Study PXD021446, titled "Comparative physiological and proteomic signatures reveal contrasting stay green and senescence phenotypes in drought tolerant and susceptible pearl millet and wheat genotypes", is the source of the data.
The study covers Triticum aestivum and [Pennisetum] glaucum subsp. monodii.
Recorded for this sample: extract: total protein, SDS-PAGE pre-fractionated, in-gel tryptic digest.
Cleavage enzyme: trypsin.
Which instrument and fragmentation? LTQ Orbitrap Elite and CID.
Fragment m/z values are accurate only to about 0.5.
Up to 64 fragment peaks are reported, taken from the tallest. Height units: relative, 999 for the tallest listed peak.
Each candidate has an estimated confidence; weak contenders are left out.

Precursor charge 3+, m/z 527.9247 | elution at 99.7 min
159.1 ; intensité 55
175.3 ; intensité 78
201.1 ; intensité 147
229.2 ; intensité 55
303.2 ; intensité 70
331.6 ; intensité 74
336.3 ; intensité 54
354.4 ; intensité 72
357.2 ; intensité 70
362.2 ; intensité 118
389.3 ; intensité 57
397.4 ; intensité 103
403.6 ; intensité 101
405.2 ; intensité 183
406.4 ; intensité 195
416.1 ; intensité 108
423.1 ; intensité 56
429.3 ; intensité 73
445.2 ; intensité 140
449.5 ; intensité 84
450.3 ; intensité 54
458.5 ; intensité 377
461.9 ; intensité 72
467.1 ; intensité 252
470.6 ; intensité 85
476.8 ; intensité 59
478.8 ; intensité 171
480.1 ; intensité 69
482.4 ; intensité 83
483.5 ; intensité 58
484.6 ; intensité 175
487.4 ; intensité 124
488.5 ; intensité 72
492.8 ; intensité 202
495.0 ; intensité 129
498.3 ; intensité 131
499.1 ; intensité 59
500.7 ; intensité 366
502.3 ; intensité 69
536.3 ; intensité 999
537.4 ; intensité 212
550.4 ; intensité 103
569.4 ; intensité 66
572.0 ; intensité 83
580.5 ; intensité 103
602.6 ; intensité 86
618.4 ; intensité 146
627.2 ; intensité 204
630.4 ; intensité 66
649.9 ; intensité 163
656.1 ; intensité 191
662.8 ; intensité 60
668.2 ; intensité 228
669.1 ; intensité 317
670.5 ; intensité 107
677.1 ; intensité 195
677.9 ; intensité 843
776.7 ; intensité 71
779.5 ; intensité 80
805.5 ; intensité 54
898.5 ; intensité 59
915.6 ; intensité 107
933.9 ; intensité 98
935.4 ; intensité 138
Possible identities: no peptide assigned